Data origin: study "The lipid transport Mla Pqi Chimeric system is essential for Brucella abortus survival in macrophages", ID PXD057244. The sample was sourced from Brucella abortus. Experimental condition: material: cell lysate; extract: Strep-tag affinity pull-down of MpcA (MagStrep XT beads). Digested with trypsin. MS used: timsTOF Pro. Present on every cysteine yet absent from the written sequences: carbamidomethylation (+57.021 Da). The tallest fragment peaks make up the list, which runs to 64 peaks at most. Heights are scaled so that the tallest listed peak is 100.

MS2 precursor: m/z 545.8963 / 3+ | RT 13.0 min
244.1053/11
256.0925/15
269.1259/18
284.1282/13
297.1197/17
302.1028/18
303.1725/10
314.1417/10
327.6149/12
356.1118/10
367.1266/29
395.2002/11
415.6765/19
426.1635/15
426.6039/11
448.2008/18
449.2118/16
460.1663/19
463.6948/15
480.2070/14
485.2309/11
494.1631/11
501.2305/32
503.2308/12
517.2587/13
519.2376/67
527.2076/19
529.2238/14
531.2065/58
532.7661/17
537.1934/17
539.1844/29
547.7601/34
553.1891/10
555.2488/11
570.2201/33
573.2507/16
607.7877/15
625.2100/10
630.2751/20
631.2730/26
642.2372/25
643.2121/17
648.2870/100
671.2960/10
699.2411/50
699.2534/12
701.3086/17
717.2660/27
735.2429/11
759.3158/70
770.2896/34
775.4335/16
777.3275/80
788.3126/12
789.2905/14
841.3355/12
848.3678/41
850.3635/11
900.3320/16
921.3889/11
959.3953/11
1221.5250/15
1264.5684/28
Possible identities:
1. SEENAEGAAEEAKDGE, high, 99%
Modified residues: none
Chemical formula: C63H98N18O33
Calculated mass: 1634.6544 Da
Mass error: +7.8 ppm
Explained intensity: 50%
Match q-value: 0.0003
Protein match: Large ribosomal subunit protein bL25 (rplY, Q57BY2)
Organism: Brucella abortus
Measured neutral mass: 1634.667 Da
Order not fixed by the main ion series: S1-N4, E6-G7, K13-E16
Fragment assignments:
302.1028 → y3-H2O
415.6765 → y8-H2O++
448.2008 → y4
460.1663 → b4
480.2070 → y10-NH3++
501.2305 → y5-H2O
519.2376 → y5
531.2065 → b5
630.2751 → y6-H2O
642.2372 → b6-H2O
643.2121 → b6-NH3
648.2870 → y6
699.2534 → b7-H2O
717.2660 → b7
759.3158 → y7-H2O
770.2896 → b8-H2O
777.3275 → y7
788.3126 → b8
841.3355 → b9-H2O
848.3678 → y8
959.3953 → y10-NH3